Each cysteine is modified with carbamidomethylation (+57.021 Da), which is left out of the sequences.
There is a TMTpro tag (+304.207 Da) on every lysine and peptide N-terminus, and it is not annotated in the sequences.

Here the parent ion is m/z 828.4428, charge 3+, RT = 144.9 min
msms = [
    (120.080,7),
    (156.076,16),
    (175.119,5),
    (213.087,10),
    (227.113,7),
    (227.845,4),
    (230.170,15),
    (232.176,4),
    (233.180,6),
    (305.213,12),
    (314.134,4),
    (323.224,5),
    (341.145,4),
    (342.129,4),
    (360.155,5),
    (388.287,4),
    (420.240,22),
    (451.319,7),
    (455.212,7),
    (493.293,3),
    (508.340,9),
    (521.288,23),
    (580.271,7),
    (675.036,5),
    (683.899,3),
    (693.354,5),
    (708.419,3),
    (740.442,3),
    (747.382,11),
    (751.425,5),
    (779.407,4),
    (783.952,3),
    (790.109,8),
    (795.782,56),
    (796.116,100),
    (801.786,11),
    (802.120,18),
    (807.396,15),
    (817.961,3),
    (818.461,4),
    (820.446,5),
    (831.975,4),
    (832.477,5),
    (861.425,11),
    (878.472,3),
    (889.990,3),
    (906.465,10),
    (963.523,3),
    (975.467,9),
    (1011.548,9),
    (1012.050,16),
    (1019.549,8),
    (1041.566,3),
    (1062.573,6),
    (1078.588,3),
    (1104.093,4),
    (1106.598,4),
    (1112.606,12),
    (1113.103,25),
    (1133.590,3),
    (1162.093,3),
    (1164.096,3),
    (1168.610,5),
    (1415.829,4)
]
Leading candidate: DCLNVLNKS[Phospho]NEGK
Confidence: 99%
Chemical formula: C84[13C]21H179N22[15N]6O35PS
Theoretical neutral mass: 2482.3073 Da
Share of listed intensity explained: 47%
Bond coverage: 10 of 12
From protein: Prefoldin subunit 5 (PFDN5, Q99471)
Protein positions: 48-60
Species: Homo sapiens
Residues whose order the peaks leave open: K8-S9, N10-E11
Explained peaks:
796.116	parent-98(3+) 13C
795.782	parent-98(3+)
420.240	b1
807.396	b4
305.213	cleaved tag
906.465	b5
508.340	y2
1019.549	b6
580.271	b2
451.319	y1
820.446	y5-98
751.425	y4
693.354	b3
818.461	b9-98(2+) 13C
779.407	a4
817.961	b9-98(2+)
878.472	a5
683.899	y7-98(2+)
740.442	y8-98(2+)
1133.590	b7

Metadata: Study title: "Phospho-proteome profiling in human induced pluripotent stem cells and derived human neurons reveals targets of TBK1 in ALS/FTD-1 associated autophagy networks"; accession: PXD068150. The material is from Homo sapiens. Conditions of this sample: method: TMTpro 18-plex, Orbitrap HCD MS2. Digested with trypsin. Which fragmentation method? HCD.